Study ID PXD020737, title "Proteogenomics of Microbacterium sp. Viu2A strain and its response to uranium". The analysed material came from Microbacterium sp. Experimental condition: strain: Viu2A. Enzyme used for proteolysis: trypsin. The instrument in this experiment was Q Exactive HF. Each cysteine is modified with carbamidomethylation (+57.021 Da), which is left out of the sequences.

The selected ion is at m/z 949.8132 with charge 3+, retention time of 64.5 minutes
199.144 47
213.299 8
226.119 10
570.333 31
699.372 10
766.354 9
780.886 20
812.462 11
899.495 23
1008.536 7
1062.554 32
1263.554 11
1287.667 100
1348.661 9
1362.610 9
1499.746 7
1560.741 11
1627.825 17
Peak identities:
ion	m/z
y5	570.333
y6	699.372
y7	812.462
y8	899.495
y9	1062.554
y11	1287.667
y13	1499.746
y15	1627.825
b2	199.144
b9	1008.536
b13	1348.661
b15	1560.741
b15 2+	780.886
internal PQ	226.119
Proposed sequence: VVVCSHLGRPDGAPDPQYSLEPVAQR (fairly high)
Modified residues: only the fixed ones; Formula: C123H195N37O39S; Precursor error: +1.5 ppm; Explained intensity: 90%; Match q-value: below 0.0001; Order not shown by the fragments: V3-R9, P10-D11, G12-A13, P14-D15, P16-Q17, P22-R26